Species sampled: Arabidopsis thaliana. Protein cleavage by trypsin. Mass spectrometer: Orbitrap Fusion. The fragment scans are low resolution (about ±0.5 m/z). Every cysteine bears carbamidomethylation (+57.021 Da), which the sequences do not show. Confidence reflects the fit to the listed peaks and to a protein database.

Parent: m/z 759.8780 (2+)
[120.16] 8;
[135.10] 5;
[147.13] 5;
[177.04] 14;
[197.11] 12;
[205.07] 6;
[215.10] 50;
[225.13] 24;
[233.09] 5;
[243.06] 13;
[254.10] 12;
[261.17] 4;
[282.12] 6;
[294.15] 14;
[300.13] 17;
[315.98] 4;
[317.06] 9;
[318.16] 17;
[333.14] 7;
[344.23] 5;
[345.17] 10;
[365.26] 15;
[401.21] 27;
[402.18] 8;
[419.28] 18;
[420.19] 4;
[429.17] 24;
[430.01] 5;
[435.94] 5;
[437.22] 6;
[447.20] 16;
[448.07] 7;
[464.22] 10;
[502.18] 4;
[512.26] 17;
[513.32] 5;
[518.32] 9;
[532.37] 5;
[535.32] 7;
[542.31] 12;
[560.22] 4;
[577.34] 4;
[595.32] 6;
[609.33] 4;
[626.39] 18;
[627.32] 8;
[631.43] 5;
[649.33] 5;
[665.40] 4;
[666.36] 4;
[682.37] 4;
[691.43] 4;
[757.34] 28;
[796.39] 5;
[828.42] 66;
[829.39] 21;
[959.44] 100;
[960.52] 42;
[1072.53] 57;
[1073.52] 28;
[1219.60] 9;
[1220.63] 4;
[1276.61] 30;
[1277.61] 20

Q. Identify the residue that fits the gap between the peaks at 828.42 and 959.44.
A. Gap 131.02: methionine (M), residue mass 131.04.

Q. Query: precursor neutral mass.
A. M = (m/z − 1.00728) × 2 = 1517.741 Da.

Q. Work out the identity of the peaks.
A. 147.13: y(1), 294.15: y(2), 365.26: y(3), 512.26: y(4), 626.39: y(5), 757.34: y(6), 828.42: y(7), 959.44: y(8), 1072.53: y(9), 1219.60: y(10), 1276.61: y(11), 243.06: b(2), 300.13: b(3), 447.20: b(4), 560.22: b(5), 691.43: b(6), 609.33: y(5)-NH3, 225.13: b(2)-H2O, 282.12: b(3)-H2O, 429.17: b(4)-H2O, 542.31: b(5)-H2O, 215.10: a(2), 419.28: a(4), 532.37: a(5), 120.16: immonium F, 430.01: b(4)-H2O iso1, 513.32: y(4) iso1, 627.32: y(5) iso1, 829.39: y(7) iso1, 960.52: y(8) iso1, 1073.52: y(9) iso1, 1220.63: y(10) iso1, 1277.61: y(11) iso1

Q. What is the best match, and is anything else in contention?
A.
#1 ELGFLMAMNFAFK (99%)

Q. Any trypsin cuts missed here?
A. Zero.